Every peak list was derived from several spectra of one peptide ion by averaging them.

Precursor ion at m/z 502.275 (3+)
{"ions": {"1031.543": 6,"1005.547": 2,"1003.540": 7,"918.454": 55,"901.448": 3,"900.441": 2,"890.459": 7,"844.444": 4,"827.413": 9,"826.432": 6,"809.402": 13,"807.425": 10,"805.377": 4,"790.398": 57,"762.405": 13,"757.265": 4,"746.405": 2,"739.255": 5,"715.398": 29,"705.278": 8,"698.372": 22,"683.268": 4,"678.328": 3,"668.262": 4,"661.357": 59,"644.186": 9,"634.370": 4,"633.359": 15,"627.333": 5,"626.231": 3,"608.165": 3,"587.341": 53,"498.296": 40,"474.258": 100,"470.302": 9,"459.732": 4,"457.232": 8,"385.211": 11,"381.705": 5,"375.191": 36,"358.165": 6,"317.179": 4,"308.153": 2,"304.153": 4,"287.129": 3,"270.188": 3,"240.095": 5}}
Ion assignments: 270.188 = b2, 287.129 = y2-17, 304.153 = y2, 358.165 = y3-17, 375.191 = y3, 385.211 = b3, 457.232 = y4-17, 459.732 = b7^2, 470.302 = a4, 474.258 = y4, 498.296 = b4, 587.341 = y5, 633.359 = a5, 634.370 = a5 isotope, 661.357 = b5, 698.372 = y6-17, 715.398 = y6, 762.405 = a6, 790.398 = b6, 826.432 = y7-18, 827.413 = y7-17, 844.444 = y7, 890.459 = a7, 900.441 = b7-18, 918.454 = b7, 1003.540 = a8, 1031.543 = b8
Candidates: {"IRDLYEQIVAER": "almost certain"}
Modified residues: none; Chemical formula: C66H109N19O21; Monoisotopic mass: 1503.8045 Da; Share of listed intensity explained: 85%

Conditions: Origin (species): Zea mays. Fragmentation technique: CID.